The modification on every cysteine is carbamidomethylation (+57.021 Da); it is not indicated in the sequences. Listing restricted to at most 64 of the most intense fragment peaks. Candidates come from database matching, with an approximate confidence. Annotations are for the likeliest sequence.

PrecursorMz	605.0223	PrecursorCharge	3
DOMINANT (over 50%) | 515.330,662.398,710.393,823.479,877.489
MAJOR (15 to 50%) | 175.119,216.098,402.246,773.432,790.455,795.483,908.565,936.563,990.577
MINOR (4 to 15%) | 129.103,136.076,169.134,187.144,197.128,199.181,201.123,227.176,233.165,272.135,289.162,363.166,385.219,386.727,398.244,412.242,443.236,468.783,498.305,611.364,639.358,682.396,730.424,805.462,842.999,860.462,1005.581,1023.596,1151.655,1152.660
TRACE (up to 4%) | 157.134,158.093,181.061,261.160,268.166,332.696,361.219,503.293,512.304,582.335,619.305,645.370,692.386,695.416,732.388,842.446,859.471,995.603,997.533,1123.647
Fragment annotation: y1-NH3 (158.093), int. PV-CO (169.134), y1 (175.119), int. PV (197.128), int. LL-CO (199.181), int. LS (201.123), int. SQ (216.098), int. LL (227.176), int. FL-CO (233.165), int. FL (261.160), int. PVA (268.166), y2-NH3 (272.135), y2 (289.162), int. SQF (363.166), y3-NH3 (385.219), y3 (402.246), b9 2+ (412.242), b5 (443.236), b10 2+ (468.783), y4-NH3 (498.305), b11-H2O 2+ (503.293), b11 2+ (512.304), y4 (515.330), a7 (611.364), b7 (639.358), y5-NH3 (645.370), y5 (662.398), a8 (682.396), b8-H2O (692.386), b8 (710.393), y6-NH3 (773.432), y6 (790.455), a9 (795.483), b9-H2O (805.462), b9 (823.479), y15 2+ (842.999), y7-H2O (859.471), y7-NH3 (860.462), y7 (877.489), a10 (908.565), b10 (936.563), y8 (990.577), a11 (995.603), b11-H2O (1005.581), b11 (1023.596), b12 (1151.655), b12 isotope (1152.660)
Match: GATGRPVALLSQFLLNR
Reliability: 0.99
PTMs: none
Formula: C81H137N25O22
Calculated monoisotopic mass: 1812.0370 Da
Share of listed intensity explained: 91%
Backbone bonds with an ion: 12 of 16
Measured neutral mass: 1812.045 Da
Order not shown by the fragments: G1-A2, T3-R5, P6-V7

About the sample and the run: Digestion enzyme: trypsin. MS2 spectra: HCD, acquired on Q Exactive HF.